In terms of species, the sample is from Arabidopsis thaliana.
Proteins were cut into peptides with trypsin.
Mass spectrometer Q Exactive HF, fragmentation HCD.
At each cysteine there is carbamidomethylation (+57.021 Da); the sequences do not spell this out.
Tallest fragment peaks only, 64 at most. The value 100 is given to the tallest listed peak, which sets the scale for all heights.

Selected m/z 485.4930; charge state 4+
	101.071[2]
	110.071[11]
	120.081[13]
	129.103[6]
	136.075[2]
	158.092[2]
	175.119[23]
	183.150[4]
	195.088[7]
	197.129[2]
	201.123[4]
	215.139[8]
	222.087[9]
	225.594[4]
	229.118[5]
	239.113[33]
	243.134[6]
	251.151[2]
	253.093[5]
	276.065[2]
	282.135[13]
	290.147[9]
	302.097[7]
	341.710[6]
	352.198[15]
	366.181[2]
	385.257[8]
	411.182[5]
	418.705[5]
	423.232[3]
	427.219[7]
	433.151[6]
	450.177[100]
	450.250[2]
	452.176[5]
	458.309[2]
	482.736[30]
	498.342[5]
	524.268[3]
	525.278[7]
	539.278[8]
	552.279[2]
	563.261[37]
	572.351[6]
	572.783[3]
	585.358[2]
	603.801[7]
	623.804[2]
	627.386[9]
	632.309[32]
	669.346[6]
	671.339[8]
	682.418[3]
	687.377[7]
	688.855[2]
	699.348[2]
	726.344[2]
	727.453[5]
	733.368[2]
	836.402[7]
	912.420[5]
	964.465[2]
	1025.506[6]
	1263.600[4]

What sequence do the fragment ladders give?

Since the precursor at m/z 485.4930 has charge 4+, its neutral mass is 1937.943 Da.

The y series is read from the C-terminus and starts from water plus a proton (19.018):
y1 175.119: +156.101 = R
y2 290.147: +115.028 = D
y3 450.177: +160.030 = C(+57.02)
y4 563.261: +113.084 = L/I
y6 733.368: +170.107 = a gap that may be A + V, or G + L/I (this step gives no order)
Subtract the last y ion from the whole peptide (MH+): 1205.58 = an open gap

The b-ion series, read from the N-terminus, with a start of 1.007 (one proton):
b2 239.113: +238.106 = a gap that may be H + T (this step gives no order)
b3 352.198: +113.085 = L/I
b4 423.232: +71.034 = A
b5 552.279: +129.047 = E
b6 699.348: +147.069 = F
b7 836.402: +137.054 = H
b8 964.465: +128.063 = Q
b ion 1263.600: +299.135 = an open gap

Across the two ladders, b 964.465 to the complement of y 733.368: 242.12 = a gap that may be E + L/I, or K + N (this step gives no order)
Across the two ladders, b 1263.600 to the complement of y 733.368: 57.01 = G
Across the two ladders, b 1263.600 to the complement of y 563.261: 113.10 = L/I

Sequence with mass gaps: <gap 238.106>LAEFHQ<gap 242.12>GLLCDR. Any L could be I.

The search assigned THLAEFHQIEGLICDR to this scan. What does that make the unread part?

238.106 = TH (calculated 238.107)
242.12 = IE (calculated 242.127)
Its calculated mass is 1937.942 Da, and the precursor gives 1937.943.

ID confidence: near certain
Peaks accounted for: {"101.071": "immonium Q", "110.071": "immonium H", "120.081": "immonium F", "158.092": "y1-NH3", "175.119": "y1", "215.139": "int. IE-CO", "225.594": "y3 2+", "239.113": "b2", "243.134": "int. IE", "251.151": "int. HL", "276.065": "int. CD", "282.135": "y4 2+", "290.147": "y2", "352.198": "b3", "418.705": "b7 2+", "423.232": "b4", "433.151": "y3-NH3", "450.177": "y3", "482.736": "b8 2+", "539.278": "b9 2+", "552.279": "b5", "563.261": "y4", "603.801": "b10 2+", "623.804": "b11-NH3 2+", "632.309": "b11 2+", "688.855": "b12 2+", "699.348": "b6", "733.368": "y6", "836.402": "b7", "964.465": "b8", "1263.600": "b11"}